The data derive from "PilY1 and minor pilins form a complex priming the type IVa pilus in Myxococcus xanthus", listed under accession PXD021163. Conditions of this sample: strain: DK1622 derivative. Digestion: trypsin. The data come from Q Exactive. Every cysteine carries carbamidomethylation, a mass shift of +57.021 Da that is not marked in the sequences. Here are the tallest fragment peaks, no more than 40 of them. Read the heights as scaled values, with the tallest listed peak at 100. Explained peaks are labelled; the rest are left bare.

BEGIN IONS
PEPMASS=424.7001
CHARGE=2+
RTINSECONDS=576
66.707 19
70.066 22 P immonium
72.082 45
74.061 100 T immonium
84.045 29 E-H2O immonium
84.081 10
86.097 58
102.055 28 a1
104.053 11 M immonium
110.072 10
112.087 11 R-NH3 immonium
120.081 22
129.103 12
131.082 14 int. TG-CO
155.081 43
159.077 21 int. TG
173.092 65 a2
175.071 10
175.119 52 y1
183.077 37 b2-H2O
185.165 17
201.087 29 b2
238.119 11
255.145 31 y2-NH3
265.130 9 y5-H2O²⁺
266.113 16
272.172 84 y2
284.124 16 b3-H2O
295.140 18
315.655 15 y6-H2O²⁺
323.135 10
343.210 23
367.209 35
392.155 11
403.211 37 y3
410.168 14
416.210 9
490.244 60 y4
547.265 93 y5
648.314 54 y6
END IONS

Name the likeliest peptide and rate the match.
EATGSMPR
Confidence: 0.99

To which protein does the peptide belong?
4-hydroxy-tetrahydrodipicolinate synthase (dapA, Q1CZV8), residues 164 to 171.

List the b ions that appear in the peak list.
b2.